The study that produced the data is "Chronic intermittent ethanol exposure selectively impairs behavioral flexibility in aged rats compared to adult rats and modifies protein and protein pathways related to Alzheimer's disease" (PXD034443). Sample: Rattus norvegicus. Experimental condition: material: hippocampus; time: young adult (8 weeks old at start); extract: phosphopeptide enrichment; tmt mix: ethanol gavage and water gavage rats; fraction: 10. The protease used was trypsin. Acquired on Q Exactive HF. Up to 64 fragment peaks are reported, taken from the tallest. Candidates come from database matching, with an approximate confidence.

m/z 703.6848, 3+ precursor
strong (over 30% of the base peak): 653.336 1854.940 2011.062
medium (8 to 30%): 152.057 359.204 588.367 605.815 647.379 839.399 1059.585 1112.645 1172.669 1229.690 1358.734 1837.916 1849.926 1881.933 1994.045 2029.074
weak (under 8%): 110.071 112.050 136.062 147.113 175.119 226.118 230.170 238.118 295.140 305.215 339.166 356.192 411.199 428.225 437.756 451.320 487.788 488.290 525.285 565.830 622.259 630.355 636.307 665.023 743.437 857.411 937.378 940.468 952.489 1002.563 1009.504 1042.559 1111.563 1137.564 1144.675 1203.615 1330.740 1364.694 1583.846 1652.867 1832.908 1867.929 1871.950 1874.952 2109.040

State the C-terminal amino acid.
Arginine, i.e. R.

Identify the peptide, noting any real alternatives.
[TMTpro]-RADLNQGIGEPQS[Phospho]PSR
Posterior probability: 0.99

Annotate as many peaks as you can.
175.119  y(1)
305.215  cleaved tag
356.192  int. LNQ
359.204  y(3)
428.225  y(4)-H3PO4
437.756  b(5)^2
630.355  b(3)-NH3
647.379  b(3)
653.336  y(6)-H3PO4
743.437  b(4)-NH3
839.399  y(8)-H3PO4
937.378  y(8)
952.489  y(9)-H3PO4
1002.563  b(6)
1009.504  y(10)-H3PO4
1042.559  b(7)-NH3
1059.585  b(7)
1137.564  y(11)-H3PO4
1144.675  a(8)
1172.669  b(8)
1229.690  b(9)
1330.740  a(10)
1358.734  b(10)
1364.694  y(13)-H3PO4
1583.846  b(12)
1652.867  b(13)-H3PO4
2109.040  parent